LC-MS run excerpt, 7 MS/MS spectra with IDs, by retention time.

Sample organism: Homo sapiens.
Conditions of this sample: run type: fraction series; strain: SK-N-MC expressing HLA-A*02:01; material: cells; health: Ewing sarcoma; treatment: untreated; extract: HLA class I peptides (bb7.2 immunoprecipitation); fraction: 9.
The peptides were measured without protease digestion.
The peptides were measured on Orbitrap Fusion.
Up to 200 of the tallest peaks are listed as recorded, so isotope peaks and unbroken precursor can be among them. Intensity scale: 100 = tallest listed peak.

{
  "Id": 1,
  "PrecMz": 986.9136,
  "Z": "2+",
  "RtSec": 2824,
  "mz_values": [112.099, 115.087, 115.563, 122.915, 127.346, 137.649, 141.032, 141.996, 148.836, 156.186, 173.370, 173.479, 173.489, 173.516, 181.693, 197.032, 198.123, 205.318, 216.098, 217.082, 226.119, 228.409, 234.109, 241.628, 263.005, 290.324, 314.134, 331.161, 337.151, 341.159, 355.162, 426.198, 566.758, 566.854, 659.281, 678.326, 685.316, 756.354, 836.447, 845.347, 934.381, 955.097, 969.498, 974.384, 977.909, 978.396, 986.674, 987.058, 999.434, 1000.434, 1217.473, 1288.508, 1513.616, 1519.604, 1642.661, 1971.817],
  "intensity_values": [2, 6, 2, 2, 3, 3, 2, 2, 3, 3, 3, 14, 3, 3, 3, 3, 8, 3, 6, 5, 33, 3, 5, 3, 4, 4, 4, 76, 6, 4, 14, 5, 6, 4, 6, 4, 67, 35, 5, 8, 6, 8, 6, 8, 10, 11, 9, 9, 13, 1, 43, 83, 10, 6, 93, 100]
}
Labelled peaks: y2+ +QS 234.11, y3+ +P 331.16, y6+ +PQE 685.32, y7+ +A 756.35, y10+ +GGE 999.43, b6+ 659.28, b8+ +GE 845.35, b9+ +E 974.38, b12+ +GGE 1217.47, b13+ +A 1288.51, b15+ +PQ 1513.62, b16+ +E 1642.66, y2-H2O+ 216.10, y2-NH3+ 217.08, y3-NH3+ 314.13, b3-H2O+ 341.16, prec-H2O++ 977.91, prec-NH3++ 978.40, PQ-CO internal 198.12, PQ internal 226.12, PQE-H2O internal 337.15, PQE internal 355.16, EAPQ internal 426.20, y10+ 13C 1000.43
Hits:
#1 WTADNAGEEGGEAPQEPQS | fairly high
Matched intensity: 70%
Protein match: 14-3-3 protein sigma (SFN, P31947)

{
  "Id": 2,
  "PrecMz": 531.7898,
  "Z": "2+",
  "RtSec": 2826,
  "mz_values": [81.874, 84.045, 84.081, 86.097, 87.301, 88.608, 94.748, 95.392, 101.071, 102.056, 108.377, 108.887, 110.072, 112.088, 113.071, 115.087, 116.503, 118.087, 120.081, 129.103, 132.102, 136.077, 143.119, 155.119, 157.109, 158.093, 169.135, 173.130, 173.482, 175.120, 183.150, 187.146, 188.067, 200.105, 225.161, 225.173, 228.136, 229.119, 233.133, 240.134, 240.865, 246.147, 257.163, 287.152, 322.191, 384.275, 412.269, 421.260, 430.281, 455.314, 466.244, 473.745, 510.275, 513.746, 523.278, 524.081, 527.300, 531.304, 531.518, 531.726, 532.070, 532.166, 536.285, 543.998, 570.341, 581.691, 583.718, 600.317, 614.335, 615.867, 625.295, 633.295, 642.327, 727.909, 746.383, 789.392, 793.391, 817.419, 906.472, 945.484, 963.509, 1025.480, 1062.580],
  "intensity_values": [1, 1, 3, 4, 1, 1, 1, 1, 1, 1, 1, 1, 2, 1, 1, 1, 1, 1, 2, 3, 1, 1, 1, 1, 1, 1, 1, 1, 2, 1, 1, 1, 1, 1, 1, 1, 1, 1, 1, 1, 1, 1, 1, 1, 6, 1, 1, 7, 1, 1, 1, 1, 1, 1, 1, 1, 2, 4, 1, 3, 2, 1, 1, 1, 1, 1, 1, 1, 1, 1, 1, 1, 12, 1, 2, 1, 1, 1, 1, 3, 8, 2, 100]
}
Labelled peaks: y1+ +V 118.09, y3+ +FR 421.26, y4+ +D 536.29, y7+ +AAD 793.39, y8+ +L 906.47, b4+ 412.27, b5+ +D 527.30, b6+ +D 642.33, b7+ +F 789.39, b8+ +R 945.48, y2-NH3+ 257.16, y5-H2O+ 633.30, b5-NH3+ 510.28, b6-NH3+ 625.30, prec-NH3++ 523.28, imm. L/I 86.10, imm. R-NH3 112.09, imm. F 120.08
Hits:
#1 RLAADDFRV | fairly high
Matched intensity: 20%
Protein match: Keratin, type I cytoskeletal 18 (KRT18, P05783)

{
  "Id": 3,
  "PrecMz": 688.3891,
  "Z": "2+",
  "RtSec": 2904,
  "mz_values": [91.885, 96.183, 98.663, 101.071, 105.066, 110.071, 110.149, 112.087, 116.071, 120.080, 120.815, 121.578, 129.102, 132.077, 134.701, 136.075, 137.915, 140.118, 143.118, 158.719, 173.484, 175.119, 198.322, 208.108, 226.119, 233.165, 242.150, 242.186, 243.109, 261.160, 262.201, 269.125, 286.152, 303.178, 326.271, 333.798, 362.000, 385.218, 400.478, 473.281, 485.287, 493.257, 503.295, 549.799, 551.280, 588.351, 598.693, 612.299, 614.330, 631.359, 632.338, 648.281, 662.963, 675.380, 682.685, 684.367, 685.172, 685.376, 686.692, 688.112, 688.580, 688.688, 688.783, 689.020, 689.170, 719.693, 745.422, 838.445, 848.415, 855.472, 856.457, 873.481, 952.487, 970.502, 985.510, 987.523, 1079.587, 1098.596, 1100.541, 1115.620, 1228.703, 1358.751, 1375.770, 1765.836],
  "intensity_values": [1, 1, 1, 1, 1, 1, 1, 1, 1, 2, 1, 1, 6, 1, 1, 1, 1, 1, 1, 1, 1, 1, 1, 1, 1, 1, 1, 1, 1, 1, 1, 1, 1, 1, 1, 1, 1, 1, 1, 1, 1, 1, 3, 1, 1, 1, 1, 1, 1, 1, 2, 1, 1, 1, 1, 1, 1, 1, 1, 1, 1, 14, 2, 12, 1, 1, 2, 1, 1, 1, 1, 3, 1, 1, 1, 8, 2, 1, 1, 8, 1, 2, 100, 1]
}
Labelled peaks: y1+ +R 175.12, y2+ +Q 303.18, y5+ +ESL 632.34, y6+ +L 745.42, y8+ +NQ 987.52, y9+ +K 1115.62, y10+ +L 1228.70, b2+ +FL 261.16, b4+ +KN 503.30, b5+ +Q 631.36, b7+ +LE 873.48, y2-NH3+ 286.15, y8-NH3+ 970.50, y9-NH3+ 1098.60, y9-NH3++ 549.80, b4-H2O+ 485.29, b5-NH3+ 614.33, b7-H2O+ 855.47, b7-NH3+ 856.46, a2+ 233.17, prec+ 1375.77, imm. Q 101.07, imm. R-NH3 112.09, imm. F 120.08
Hits:
#1 FLKNQLESLQR | high
Matched intensity: 70%
Protein match: SLC35A4 upstream open reading frame protein (SLC35A4, L0R6Q1)

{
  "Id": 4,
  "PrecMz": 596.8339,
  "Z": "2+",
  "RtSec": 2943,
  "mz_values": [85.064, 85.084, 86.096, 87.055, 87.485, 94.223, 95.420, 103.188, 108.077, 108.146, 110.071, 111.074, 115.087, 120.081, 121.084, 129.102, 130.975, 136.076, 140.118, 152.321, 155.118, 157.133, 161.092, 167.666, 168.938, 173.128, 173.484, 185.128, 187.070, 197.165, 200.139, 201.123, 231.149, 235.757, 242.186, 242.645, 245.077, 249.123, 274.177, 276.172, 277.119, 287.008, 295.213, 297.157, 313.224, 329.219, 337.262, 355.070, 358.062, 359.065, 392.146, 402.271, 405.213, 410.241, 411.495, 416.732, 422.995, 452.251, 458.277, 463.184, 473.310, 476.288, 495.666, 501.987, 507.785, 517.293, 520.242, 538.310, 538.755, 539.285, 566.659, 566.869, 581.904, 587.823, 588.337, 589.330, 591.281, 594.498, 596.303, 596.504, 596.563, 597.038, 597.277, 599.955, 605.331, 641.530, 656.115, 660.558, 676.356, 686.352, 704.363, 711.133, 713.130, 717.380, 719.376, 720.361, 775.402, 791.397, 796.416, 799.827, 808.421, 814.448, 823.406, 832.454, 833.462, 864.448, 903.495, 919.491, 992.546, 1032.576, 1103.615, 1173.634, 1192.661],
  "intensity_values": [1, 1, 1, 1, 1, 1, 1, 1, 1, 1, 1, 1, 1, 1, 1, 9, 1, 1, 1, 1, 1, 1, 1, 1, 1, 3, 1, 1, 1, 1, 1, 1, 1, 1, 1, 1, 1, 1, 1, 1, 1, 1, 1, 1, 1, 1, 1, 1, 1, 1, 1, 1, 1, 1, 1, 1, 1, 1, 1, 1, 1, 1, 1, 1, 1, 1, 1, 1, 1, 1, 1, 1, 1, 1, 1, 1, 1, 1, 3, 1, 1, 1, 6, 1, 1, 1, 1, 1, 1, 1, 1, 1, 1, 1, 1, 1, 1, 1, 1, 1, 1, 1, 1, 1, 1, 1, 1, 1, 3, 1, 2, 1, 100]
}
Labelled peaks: y2+ +AA 161.09, y3+ +L 274.18, y4+ +K 402.27, y5+ +A 473.31, y6+ +D 588.34, y7+ +E 717.38, y8+ +F 864.45, y9+ +K 992.55, b2+ +SL 201.12, b3+ +K 329.22, b4+ +F 476.29, b5+ +E 605.33, b6+ +D 720.36, b7+ +A 791.40, b8+ +K 919.49, b9+ +L 1032.58, b10+ +A 1103.62, b4-H2O+ 458.28, b9-H2O++ 507.79, a2+ 173.13, prec+ 1192.66, imm. L/I 86.10, imm. F 120.08, imm. F 13C 121.08
Hits:
#1 SLKFEDAKLAA | fairly high
Matched intensity: 71%
Protein match: Calpastatin (CAST, P20810)

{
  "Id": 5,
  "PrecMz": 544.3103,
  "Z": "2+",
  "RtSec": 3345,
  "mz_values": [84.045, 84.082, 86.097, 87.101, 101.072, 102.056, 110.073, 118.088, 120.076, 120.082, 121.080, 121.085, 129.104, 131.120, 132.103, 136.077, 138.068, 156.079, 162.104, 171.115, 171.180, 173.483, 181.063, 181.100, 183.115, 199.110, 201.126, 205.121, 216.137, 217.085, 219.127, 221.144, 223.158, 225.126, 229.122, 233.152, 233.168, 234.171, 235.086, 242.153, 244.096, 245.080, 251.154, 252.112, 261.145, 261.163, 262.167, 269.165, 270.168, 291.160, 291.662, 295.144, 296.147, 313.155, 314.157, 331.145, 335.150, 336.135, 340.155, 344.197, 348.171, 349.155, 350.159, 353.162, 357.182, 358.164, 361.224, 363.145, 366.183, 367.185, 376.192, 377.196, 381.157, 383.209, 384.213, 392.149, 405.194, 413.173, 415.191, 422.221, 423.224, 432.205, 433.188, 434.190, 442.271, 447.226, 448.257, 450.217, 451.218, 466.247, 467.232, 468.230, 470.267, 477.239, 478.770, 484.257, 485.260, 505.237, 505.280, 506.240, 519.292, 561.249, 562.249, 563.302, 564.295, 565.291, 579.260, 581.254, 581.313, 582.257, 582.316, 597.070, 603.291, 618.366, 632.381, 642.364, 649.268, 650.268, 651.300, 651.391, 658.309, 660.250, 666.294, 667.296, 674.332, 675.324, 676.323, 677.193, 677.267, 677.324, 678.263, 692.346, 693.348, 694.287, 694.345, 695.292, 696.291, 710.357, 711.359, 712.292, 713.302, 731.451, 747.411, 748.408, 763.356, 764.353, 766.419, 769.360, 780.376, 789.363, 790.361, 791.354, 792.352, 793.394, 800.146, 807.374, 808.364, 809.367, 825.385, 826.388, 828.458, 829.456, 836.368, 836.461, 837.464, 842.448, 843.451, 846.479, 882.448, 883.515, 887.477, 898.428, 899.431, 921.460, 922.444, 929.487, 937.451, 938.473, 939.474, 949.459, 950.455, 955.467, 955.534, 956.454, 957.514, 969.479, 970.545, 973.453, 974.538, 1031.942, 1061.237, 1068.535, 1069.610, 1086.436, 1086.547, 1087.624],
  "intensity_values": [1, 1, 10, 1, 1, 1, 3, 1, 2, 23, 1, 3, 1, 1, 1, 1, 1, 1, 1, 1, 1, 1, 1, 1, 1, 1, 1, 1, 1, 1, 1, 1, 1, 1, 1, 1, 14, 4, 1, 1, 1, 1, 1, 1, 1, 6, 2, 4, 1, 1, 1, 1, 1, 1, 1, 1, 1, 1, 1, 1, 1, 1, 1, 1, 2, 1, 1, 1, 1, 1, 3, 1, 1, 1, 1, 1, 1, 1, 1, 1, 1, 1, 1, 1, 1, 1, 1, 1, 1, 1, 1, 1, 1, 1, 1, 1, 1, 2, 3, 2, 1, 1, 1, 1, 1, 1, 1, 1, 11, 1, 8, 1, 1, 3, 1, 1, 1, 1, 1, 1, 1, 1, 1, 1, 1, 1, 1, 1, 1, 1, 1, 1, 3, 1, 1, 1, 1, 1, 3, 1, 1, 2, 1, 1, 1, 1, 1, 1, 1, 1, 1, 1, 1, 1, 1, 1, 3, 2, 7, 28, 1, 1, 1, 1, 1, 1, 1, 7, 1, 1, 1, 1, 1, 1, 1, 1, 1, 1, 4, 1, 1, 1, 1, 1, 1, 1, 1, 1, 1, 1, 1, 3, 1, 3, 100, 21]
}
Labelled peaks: y1+ +V 118.09, y2+ +S 205.12, y3+ +R 361.22, y4+ +S 448.26, y5+ +G 505.28, y6+ +L 618.37, y7+ +I 731.45, y8+ +D 846.48, y9+ +Q 974.54, b2+ +LQ 242.15, b3+ +D 357.18, b4+ +I 470.27, b8+ 883.52, b9+ +S 970.55, y3-NH3+ 344.20, y9-NH3+ 957.51, y9-H2O++ 478.77, b2-NH3+ 225.13, b3-NH3+ 340.16, a4+ 442.27, prec+ 1087.62, imm. Q-NH3 84.05, imm. L/I 86.10, imm. Q 101.07, imm. L/I 13C 87.10
Hits:
#1 LQDILGSRSV | fairly high
Matched intensity: 15%
Protein match: Actin-related protein 10 (ACTR10, Q9NZ32)
Likely also present: FLDEPTNHL (2+, m/z 543.27): y1+ 132.10, b2+ 261.16, y2+ 269.17, b3+ 376.19, y3+ 383.21, y4+ 484.26, b4+ 505.24, y5+ 581.31, y6+ 710.36, y7+ 825.39, y8+ 938.47

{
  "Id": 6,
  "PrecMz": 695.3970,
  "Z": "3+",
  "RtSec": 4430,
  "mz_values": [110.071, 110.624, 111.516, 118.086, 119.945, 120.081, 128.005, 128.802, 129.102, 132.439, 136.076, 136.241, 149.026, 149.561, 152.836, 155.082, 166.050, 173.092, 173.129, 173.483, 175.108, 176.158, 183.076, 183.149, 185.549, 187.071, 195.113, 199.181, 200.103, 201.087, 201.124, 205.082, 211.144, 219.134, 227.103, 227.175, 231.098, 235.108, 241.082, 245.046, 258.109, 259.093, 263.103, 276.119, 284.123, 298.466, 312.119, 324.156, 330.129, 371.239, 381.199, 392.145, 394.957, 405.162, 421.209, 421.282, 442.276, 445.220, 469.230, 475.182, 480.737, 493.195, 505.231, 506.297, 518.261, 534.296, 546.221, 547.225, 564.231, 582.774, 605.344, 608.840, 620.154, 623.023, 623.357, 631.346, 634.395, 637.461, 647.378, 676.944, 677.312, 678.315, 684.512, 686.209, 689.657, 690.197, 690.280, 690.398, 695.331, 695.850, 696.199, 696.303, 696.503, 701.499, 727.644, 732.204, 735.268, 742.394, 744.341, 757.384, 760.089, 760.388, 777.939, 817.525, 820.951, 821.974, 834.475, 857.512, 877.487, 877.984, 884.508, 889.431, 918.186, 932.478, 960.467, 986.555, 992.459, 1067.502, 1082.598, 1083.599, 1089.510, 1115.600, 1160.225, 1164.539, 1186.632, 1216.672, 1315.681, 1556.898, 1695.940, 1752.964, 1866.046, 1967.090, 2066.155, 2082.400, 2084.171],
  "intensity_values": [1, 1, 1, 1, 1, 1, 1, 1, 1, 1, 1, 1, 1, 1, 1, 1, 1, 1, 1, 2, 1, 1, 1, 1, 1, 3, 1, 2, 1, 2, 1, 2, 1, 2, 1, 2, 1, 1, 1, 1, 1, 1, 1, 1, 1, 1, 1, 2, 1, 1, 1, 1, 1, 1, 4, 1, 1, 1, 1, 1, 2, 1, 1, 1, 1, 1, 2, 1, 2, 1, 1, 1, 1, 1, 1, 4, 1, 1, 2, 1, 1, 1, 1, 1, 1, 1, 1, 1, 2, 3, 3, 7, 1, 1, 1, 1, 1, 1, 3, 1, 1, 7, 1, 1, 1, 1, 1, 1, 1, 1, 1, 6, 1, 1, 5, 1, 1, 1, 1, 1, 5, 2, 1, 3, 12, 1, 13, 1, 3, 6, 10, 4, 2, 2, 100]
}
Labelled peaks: y1+ +V 118.09, y2+ +T 219.13, b2+ +AQ 200.10, b7++ 421.21, b9+ +IK 1082.60, b13++ 742.39, b15+ +VL 1695.94, b16+ +G 1752.96, b17+ +L 1866.05, b18+ +T 1967.09, y2-H2O+ 201.12, b2-NH3+ 183.08, prec+ 2084.17, b9+ 13C 1083.60
Hits:
#1 AQQELDRIKKASDVLGLTV | fairly high
Matched intensity: 46%
Protein match: Zinc finger homeobox protein 4 (ZFHX4, Q86UP3)

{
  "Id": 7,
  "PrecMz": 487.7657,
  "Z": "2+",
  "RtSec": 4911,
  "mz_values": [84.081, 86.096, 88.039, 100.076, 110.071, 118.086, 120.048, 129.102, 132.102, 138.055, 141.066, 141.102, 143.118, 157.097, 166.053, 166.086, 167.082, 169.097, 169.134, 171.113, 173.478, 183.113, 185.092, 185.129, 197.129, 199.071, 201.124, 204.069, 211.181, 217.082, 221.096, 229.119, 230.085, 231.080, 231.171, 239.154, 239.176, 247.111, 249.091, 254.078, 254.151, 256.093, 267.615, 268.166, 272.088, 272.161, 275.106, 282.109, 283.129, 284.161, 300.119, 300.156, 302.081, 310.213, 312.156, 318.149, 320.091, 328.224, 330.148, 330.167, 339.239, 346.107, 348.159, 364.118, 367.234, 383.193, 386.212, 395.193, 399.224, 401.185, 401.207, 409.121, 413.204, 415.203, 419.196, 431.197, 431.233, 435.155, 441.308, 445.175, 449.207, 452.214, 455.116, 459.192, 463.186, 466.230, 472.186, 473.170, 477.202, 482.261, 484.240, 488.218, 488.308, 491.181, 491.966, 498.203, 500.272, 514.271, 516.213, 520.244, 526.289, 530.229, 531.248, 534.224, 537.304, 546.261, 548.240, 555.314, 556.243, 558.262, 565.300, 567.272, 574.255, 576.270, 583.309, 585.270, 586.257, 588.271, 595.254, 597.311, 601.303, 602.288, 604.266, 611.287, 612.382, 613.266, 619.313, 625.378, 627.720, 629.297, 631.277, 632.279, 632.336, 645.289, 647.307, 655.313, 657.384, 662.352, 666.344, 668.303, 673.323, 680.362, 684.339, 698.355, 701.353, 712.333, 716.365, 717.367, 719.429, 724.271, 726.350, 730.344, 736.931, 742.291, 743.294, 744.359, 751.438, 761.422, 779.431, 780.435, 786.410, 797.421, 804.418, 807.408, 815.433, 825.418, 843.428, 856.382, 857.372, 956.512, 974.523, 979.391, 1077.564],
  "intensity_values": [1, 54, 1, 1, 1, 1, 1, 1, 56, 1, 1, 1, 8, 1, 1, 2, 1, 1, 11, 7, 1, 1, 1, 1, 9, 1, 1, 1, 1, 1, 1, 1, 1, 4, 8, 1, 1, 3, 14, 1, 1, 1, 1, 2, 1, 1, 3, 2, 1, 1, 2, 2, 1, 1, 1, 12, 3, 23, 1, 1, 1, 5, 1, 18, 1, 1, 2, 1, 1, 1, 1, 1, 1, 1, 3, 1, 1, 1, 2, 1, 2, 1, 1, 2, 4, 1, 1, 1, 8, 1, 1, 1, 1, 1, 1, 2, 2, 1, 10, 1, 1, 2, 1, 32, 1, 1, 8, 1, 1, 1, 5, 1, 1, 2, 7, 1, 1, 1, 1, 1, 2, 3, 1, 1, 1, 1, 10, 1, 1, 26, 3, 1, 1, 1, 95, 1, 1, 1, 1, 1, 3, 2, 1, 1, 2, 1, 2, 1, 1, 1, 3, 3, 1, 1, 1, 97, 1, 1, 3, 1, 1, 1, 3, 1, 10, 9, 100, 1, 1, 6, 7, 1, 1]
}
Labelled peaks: y1+ +I 132.10, y2+ +V 231.17, y3+ +P 328.22, y4+ +L 441.31, y6+ +TD 657.38, y7+ +M(+15.99) 804.42, b2+ +AV 171.11, b3+ +M(+15.99) 318.15, b4+ +T 419.20, b5+ +D 534.22, b6+ +L 647.31, b7+ +P 744.36, b8+ +V 843.43, y3-H2O+ 310.21, y7-H2O+ 786.41, b3-CH4SO+ 254.15, b4-H2O+ 401.19, b5-H2O+ 516.21, b6-CH4SO+ 583.31, b6-H2O+ 629.30, b7-CH4SO+ 680.36, b7-H2O+ 726.35, b8-CH4SO+ 779.43, b8-H2O+ 825.42, a2+ 143.12, a6+ 619.31, a7+ 716.37, a8+ 815.43, prec+ 974.52, PV-CO internal 169.13, PV internal 197.13, TD-H2O internal 199.07, DL-CO internal 201.12, TD internal 217.08, M(+15.99)T-CO internal 221.10, DL internal 229.12, M(+15.99)T-H2O internal 231.08, VM(+15.99) internal 247.11, M(+15.99)T internal 249.09, TDL-H2O internal 312.16, VM(+15.99)T-H2O internal 330.15, TDL internal 330.17, M(+15.99)TD-H2O internal 346.11, VM(+15.99)T internal 348.16, M(+15.99)TD internal 364.12, VM(+15.99)TD internal 463.19, M(+15.99)TDL internal 477.20, imm. L/I 86.10, imm. D 88.04, a7+ 13C 717.37, b8-CH4SO+ 13C 780.44
Hits:
#1 AVM(+15.99)TDLPVI | high
Matched intensity: 84%
Protein match: Protein MON2 homolog (MON2, Q7Z3U7)